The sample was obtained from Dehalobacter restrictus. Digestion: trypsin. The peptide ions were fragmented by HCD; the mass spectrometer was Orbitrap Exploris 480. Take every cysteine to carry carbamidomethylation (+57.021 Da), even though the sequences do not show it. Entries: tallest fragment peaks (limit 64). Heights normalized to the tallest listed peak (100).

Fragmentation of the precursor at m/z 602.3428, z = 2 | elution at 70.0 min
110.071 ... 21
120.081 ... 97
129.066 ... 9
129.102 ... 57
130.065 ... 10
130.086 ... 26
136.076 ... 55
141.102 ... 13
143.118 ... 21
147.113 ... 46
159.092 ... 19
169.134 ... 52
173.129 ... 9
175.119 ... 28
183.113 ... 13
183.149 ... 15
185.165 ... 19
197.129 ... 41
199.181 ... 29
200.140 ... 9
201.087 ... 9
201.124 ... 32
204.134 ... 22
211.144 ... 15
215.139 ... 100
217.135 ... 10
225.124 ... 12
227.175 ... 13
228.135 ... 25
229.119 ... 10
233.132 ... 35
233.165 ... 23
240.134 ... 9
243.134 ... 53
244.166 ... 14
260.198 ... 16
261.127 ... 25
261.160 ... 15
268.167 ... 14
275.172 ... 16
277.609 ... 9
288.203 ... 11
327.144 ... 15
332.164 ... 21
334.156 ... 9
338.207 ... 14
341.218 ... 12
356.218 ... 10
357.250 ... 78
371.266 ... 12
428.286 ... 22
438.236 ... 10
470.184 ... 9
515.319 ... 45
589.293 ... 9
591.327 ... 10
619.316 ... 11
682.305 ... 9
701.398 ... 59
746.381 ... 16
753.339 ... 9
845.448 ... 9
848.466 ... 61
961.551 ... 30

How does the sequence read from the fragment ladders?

The precursor appears at m/z 602.3428 with charge 2+; its neutral mass is 1202.671 Da.

y ladder from the C-terminus, baseline water + proton = 19.018:
y1 147.113: +128.095 = K
y2 260.198: +113.085 = L/I
y3 357.250: +97.052 = P
y4 428.286: +71.036 = A
y5 515.319: +87.033 = S
y6 701.398: +186.079 = W
y7 848.466: +147.068 = F
y8 961.551: +113.085 = L/I
Final y -> MH+: 242.13 = a gap that could be E + L/I, or K + N

Here is the b series, read from the N-terminus and starting from a proton (1.007):
b2 243.134: +242.127 = a gap that could be E + L/I, or K + N
b3 356.218: +113.084 = L/I

These steps get as far as <242.127>LFWSAPLK, leaving the gaps open. L stands for leucine or isoleucine, which have the same mass.

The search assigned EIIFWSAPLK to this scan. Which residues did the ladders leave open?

EI weighs 242.127, for the gap of 242.127.
The whole peptide comes to 1202.670 Da, against 1202.671 measured.

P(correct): 99%
Fragment annotation:
F immonium 120.081
y1-H2O 129.102
y1-NH3 130.086
y1 147.113
W immonium 159.092
int PL-CO 183.149
int II-CO 199.181
int PL 211.144
a2 215.139
b2-H2O 225.124
int II 227.175
int IF-CO 233.165
b2 243.134
y2 260.198
int IF 261.160
int FW 334.156
b3-H2O 338.207
b3 356.218
y3 357.250
y4 428.286
y5 515.319
y6 701.398
y7 848.466
y8 961.551